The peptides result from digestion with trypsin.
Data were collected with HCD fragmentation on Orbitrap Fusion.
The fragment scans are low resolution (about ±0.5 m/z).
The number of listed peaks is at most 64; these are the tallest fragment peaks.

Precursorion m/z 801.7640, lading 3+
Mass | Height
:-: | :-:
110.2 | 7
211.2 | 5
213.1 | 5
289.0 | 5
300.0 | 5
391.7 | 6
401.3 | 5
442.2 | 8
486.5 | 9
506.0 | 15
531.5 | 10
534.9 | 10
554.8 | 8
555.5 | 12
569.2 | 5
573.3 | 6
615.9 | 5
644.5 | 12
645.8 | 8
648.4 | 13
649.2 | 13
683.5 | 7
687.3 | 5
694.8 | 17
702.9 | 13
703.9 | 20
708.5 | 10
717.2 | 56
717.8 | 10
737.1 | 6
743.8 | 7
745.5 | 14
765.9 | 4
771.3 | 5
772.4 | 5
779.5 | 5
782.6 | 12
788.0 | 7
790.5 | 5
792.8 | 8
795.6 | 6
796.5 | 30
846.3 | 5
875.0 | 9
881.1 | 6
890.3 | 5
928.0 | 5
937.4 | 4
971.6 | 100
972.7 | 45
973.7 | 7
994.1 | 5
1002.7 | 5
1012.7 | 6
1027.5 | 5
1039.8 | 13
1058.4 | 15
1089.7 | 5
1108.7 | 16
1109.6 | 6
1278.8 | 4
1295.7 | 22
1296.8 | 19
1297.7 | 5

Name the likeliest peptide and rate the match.
* ARVPASTVTQGNLHPETLIEGGR, probability 99%

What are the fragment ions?
971.6: y9
717.2: b14++
972.7: y9 isotope
1295.7: b13
1296.8: b13 isotope
1108.7: y10
1058.4: b20++
745.5: y7
648.4: b13++
644.5: y6
782.6: b8
534.9: b11++
531.5: y5
486.5: y9++
554.8: y10++
110.2: immonium H
683.5: b7
1109.6: y10 isotope
401.3: y4-NH3
211.2: b2-NH3
928.0: b18-H2O++
1278.8: b13-NH3

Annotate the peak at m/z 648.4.
m/z 648.4 is due to b13++, that is, the first 13 residues (ARVPASTVTQGNL), charge 2+.